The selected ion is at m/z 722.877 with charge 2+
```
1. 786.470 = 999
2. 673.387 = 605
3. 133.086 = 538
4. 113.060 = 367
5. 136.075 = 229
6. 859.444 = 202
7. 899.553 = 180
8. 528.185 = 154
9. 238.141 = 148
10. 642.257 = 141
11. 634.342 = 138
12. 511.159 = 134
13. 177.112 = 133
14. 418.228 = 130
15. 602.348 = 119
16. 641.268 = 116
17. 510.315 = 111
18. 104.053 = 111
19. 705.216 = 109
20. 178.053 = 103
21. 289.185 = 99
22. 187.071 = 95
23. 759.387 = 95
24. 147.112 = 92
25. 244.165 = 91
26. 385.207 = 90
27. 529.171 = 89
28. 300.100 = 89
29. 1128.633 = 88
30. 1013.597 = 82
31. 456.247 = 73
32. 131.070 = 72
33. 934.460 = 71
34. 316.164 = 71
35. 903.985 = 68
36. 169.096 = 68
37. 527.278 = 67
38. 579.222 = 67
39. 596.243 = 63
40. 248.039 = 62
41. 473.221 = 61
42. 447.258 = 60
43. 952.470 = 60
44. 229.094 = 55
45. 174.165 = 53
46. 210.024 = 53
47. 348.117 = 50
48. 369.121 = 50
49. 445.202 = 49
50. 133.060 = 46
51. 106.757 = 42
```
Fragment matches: 147.112 is y1+ +K, 289.185 is y3+ +AA, 418.228 is y4+ +E, 602.348 is y6+ +AI, 673.387 is y7+ +A, 786.470 is y8+ +I, 899.553 is y9+ +I, 1013.597 is y10+ +N, 187.071 is b2+ +EG, 300.100 is b3-H2O+, 528.185 is b5-H2O+, 529.171 is b5-NH3+, 641.268 is b6-H2O+, 642.257 is b6-NH3+, 229.094 is int NN, 385.207 is int AAIE, 104.053 is imm M
Leading candidate: EGMNNIIAAIEAAK
Confidence: 99%
Mods: none; Monoisotopic mass: 1443.7392 Da; Explained intensity: 47%; Bonds covered: 9 of 13; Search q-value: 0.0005; Observed mass: 1443.739 Da; Residues the ladder does not order: E1-G2, M3-N4, A9-I10

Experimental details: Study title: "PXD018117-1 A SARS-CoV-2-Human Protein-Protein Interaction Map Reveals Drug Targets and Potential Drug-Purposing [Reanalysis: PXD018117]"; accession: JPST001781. The protein sample was treated with trypsin for digestion. Spectra were acquired on Q Exactive Plus.